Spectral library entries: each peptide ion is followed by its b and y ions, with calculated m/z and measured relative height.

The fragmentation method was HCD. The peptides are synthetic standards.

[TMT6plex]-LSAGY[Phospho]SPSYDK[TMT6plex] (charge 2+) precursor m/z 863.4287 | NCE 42
> 343.254   59 <b1+>
> 376.276   100 <y1+>
> 430.286   46 <b2+>
> 491.303   16 <y2+>
> 501.323   18 <b3+>
> 558.345   22 <b4+>
> 654.366   9 <y3+>
> 741.398   4 <y4+>
> 801.375   7 <b5+>
> 838.451   17 <y5+>
> 888.407   4 <b6+>
> 925.483   6 <y6+>
> 1350.582   2 <b10+>

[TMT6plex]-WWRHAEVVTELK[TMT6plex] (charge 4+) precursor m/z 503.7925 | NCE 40
> 245.184   2 <y2++>
> 365.861   4 <b6+++>
> 376.276   75 <y1+>
> 379.719   3 <b3++>
> 416.250   3 <b1+>
> 448.248   7 <b4++>
> 483.767   10 <b5++>
> 489.360   40 <y2+>
> 548.288   100 <b6++>
> 597.822   34 <b7++>
> 602.329   2 <b2+>
> 618.402   12 <y3+>
> 647.356   11 <b8++>
> 697.880   3 <b9++>
> 719.450   8 <y4+>
> 758.430   4 <b3+>
> 762.401   2 <b10++>
> 1095.569   5 <b6+>
> 1194.637   2 <b7+>

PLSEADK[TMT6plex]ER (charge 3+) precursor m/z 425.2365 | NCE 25
> 175.119   5 <y1+>
> 211.144   8 <b2+>
> 298.176   1 <b3+>
> 331.213   7 <y3++>
> 388.727   1 <y4++>
> 424.245   6 <y5++>
> 488.767   6 <y6++>
> 532.283   100 <y7++>
> 550.295   1 <b8++>
> 588.825   51 <y8++>

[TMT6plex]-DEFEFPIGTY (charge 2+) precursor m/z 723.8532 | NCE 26
> 182.081   10 <y1+>
> 283.129   7 <y2+>
> 340.150   5 <y3+>
> 474.240   1 <b2+>
> 550.287   18 <y5+>
> 621.308   3 <b3+>
> 697.356   3 <y6+>
> 750.351   34 <b4+>
> 897.419   100 <b5+>
> 994.472   5 <b6+>
> 1107.556   44 <b7+>
> 1164.578   13 <b8+>
> 1265.625   2 <b9+>

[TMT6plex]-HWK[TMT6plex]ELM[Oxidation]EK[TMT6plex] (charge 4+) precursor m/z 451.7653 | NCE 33
> 184.118   3 <b1++>
> 277.158   9 <b2++>
> 304.194   26 <b3+++>
> 326.681   6 <y3++>
> 347.208   100 <b4+++>
> 367.229   35 <b1+>
> 376.276   42 <y1+>
> 383.223   2 <y4++>
> 384.903   34 <b5+++>
> 433.914   18 <b6+++>
> 455.787   31 <b3++>
> 476.928   3 <b7+++>
> 505.318   59 <y2+>
> 520.308   72 <b4++>
> 553.308   2 <b2+>
> 576.850   25 <b5++>
> 626.373   2 <y6++>
> 650.368   3 <b6++>
> 652.354   12 <y3+>
> 765.438   2 <y4+>

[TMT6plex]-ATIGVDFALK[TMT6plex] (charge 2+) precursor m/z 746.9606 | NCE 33
> 301.207   62 <b1+>
> 376.276   82 <y1+>
> 402.255   66 <b2+>
> 489.360   38 <y2+>
> 515.339   53 <b3+>
> 560.397   26 <y3+>
> 572.361   32 <b4+>
> 671.429   35 <b5+>
> 707.465   94 <y4+>
> 786.456   100 <b6+>
> 822.492   37 <y5+>
> 921.561   13 <y6+>
> 933.524   20 <b7+>
> 978.582   62 <y7+>
> 1004.561   29 <b8+>
> 1091.666   22 <y8+>
> 1117.646   19 <b9+>
> 1192.714   24 <y9+>

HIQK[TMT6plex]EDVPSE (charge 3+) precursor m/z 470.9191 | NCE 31
> 148.060   22 <y1+>
> 235.092   9 <y2+>
> 251.150   16 <b2+>
> 332.145   32 <y3+>
> 368.737   6 <b4++>
> 433.258   6 <b5++>
> 490.772   95 <b6++>
> 540.306   100 <b7++>
> 632.348   7 <b9++>

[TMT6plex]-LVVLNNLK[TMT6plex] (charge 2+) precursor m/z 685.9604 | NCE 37
> 343.254   100 <b1+>
> 376.276   54 <y1+>
> 442.323   97 <b2+>
> 489.360   25 <y2+>
> 541.391   72 <b3+>
> 603.403   23 <y3+>
> 654.475   33 <b4+>
> 717.446   46 <y4+>
> 768.518   19 <b5+>
> 830.530   51 <y5+>
> 882.561   22 <b6+>
> 929.598   43 <y6+>
> 995.645   11 <b7+>
> 1028.667   36 <y7+>

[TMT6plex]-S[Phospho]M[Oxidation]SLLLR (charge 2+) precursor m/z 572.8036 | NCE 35
> 175.119   100 <y1+>
> 288.203   20 <y2+>
> 397.169   25 <b1+>
> 401.287   25 <y3+>
> 514.371   21 <y4+>
> 601.403   25 <y5+>
> 631.236   7 <b3+>
> 744.320   8 <b4+>
> 748.439   13 <y6+>
> 857.404   24 <b5+>
> 970.488   10 <b6+>

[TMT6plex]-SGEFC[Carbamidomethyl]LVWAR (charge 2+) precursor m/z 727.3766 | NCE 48
> 175.119   98 <y1+>
> 246.156   17 <y2+>
> 317.202   23 <b1+>
> 374.224   16 <b2+>
> 432.235   14 <y3+>
> 503.266   100 <b3+>
> 531.304   7 <y4+>
> 644.388   6 <y5+>
> 650.335   46 <b4+>
> 804.419   4 <y6+>
> 810.365   43 <b5+>
> 923.449   10 <b6+>
> 951.487   4 <y7+>
> 1022.518   2 <b7+>
> 1137.551   1 <y9+>

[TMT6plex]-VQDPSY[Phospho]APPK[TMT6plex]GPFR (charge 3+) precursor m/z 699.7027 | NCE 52
> 175.119   38 <y1+>
> 329.239   62 <b1+>
> 419.240   10 <y3+>
> 457.297   37 <b2+>
> 465.790   4 <y6++>
> 476.262   22 <y4+>
> 514.316   8 <y7++>
> 572.324   100 <b3+>
> 669.377   6 <b4+>
> 756.409   15 <b5+>
> 833.519   2 <y5+>
> 930.572   7 <y6+>
> 1027.625   9 <y7+>
> 1098.662   3 <y8+>

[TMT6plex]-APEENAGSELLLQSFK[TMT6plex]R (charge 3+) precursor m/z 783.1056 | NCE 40
> 175.119   55 <y1+>
> 301.207   100 <b1+>
> 383.742   5 <y4++>
> 398.260   5 <b2+>
> 447.772   6 <y5++>
> 504.314   12 <y6++>
> 527.303   28 <b3+>
> 532.377   7 <y2+>
> 560.856   8 <y7++>
> 617.398   16 <y8++>
> 656.345   36 <b4+>
> 679.445   10 <y3+>
> 681.919   5 <y9++>
> 725.435   5 <y10++>
> 753.946   14 <y11++>
> 766.477   29 <y4+>
> 770.388   36 <b5+>
> 789.464   16 <y12++>
> 841.425   19 <b6+>
> 846.486   11 <y13++>
> 894.536   27 <y5+>
> 898.447   20 <b7+>
> 911.007   12 <y14++>
> 975.528   8 <y15++>
> 985.479   17 <b8+>
> 1007.620   48 <y6+>
> 1024.055   34 <y16++>
> 1087.099   9 <b16++>
> 1114.521   53 <b9+>
> 1120.704   30 <y7+>
> 1227.605   20 <b10+>
> 1233.788   16 <y8+>
> 1340.690   9 <b11+>
> 1362.831   8 <y9+>
> 1449.863   7 <y10+>
> 1453.774   3 <b12+>
> 1506.884   17 <y11+>
> 1577.921   10 <y12+>
> 1691.964   4 <y13+>
> 1821.007   3 <y14+>

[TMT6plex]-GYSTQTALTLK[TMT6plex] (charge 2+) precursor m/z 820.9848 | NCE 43
> 287.192   84 <b1+>
> 376.276   100 <y1+>
> 450.255   61 <b2+>
> 489.360   47 <y2+>
> 537.287   57 <b3+>
> 590.407   51 <y3+>
> 638.335   43 <b4+>
> 703.492   22 <y4+>
> 766.393   59 <b5+>
> 774.529   21 <y5+>
> 867.441   63 <b6+>
> 875.576   14 <y6+>
> 938.478   55 <b7+>
> 1003.635   4 <y7+>
> 1051.562   30 <b8+>
> 1152.610   9 <b9+>
> 1191.715   4 <y9+>